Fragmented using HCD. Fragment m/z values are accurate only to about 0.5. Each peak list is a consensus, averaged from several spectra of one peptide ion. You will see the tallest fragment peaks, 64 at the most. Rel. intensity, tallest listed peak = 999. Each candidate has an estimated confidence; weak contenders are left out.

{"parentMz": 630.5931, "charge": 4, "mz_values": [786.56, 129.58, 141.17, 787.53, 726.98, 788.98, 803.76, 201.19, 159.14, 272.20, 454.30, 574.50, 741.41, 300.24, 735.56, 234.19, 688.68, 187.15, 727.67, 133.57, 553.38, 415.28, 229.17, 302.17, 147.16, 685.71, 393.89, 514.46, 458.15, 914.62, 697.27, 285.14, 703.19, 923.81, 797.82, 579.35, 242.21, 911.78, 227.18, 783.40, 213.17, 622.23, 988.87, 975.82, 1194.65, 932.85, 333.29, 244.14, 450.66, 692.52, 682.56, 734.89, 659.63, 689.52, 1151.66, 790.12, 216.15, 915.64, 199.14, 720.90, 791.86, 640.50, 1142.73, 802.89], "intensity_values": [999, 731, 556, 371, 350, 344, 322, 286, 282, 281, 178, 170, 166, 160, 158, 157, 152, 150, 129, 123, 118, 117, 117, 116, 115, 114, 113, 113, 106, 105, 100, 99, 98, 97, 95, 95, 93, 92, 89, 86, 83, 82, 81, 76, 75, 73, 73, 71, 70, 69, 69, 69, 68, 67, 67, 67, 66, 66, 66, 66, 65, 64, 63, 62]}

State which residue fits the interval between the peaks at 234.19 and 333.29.
The two peaks differ by 99.10; this matches valine (V), residue mass 99.07.

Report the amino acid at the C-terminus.
K = lysine.

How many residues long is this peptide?
Residues: 21.

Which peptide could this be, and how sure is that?
IWDLESK(ac)HVVQDLKPDIQVSK - 98%

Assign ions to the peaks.
786.56: y7, 787.53: y7 M+1, 803.76: y14(2+) or b13(2+), 159.14: immonium W, 272.20: a2, 574.50: y5, 300.24: b2, 234.19: y2, 415.28: b3, 147.16: y1, 685.71: y12(2+), 393.89: y7(2+), 514.46: y9(2+), 458.15: y8(2+) or b7(2+), 914.62: y8, 333.29: y3, 216.15: y2-18, 915.64: y8 M+1, 1142.73: y10

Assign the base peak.
At m/z 786.56 the ion is y7, which denotes the last 7 residues (PDIQVSK), charge 1+.